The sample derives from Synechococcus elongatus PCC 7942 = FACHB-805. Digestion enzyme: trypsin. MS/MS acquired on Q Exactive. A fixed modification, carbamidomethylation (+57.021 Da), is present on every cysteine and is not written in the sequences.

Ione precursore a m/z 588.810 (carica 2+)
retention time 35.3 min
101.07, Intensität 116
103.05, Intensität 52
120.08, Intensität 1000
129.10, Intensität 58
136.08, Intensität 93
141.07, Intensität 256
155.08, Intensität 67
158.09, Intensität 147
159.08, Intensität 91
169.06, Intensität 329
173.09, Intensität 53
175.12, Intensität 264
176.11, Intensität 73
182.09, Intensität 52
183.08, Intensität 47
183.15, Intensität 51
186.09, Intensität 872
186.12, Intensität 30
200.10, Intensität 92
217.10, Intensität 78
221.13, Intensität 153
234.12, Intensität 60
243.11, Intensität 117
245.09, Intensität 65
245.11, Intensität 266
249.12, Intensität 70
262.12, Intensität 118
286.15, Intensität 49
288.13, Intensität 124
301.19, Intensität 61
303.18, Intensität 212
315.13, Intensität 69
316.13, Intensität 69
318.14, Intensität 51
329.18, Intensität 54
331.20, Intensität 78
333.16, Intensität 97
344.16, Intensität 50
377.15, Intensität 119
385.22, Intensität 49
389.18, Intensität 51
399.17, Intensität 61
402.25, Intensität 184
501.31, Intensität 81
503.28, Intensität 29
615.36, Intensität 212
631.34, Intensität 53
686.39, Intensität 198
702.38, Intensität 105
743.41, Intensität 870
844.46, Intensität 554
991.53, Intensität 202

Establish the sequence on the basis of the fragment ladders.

The precursor at m/z 588.810, charge 2+, has a neutral mass of 1175.605 Da.

With water plus a proton (19.018) as the starting point, the y ladder from the C-terminus reads:
y1 175.12: +156.10 = R
y ion 303.18: +128.06 = possibly Q, or A + G (order not shown)
y ion 402.25: +99.07 = V
y ion 501.31: +99.06 = V
y ion 615.36: +114.05 = N
y ion 686.39: +71.03 = A
y ion 743.41: +57.02 = G
y ion 844.46: +101.05 = T
y ion 991.53: +147.07 = F
Subtract the last y ion from the whole peptide (MH+): 185.08 = possibly A + N, or G + Q (order not shown)

The b ions, taken from the N-terminus, build up from a proton (1.007):
b2 186.09: +185.08 = possibly A + N, or G + Q (order not shown)
b3 333.16: +147.07 = F

Together the steps give [185.08 Da]FTGANVV[128.06 Da]R, with each open stretch written as its mass.

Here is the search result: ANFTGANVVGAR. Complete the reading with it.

AN accounts for the 185.08 gap (calc. 185.080).
GA accounts for the 128.06 gap (calc. 128.059).
Peptide mass: 1175.605 Da (calculated).

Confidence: confident
Fragment matches: imm. F 120.08 | b2 186.09 | y8 743.41 | y9 844.46 | b2-NH3 169.06 | y1 175.12 | internal TG-H2O 141.07 | y3 303.18 | y6 615.36 | y10 991.53 | y7 686.39 | y4 402.25 | internal FT-CO 221.13 | a2 158.09 | internal NF 262.12 | internal GAN 243.11 | b3 333.16 | internal TG 159.08 | y5 501.31 | internal FT 249.12 | b3-NH3 316.13 | internal NF-CO 234.12 | internal TGAN 344.16 | y3-NH3 286.15 | y4-NH3 385.22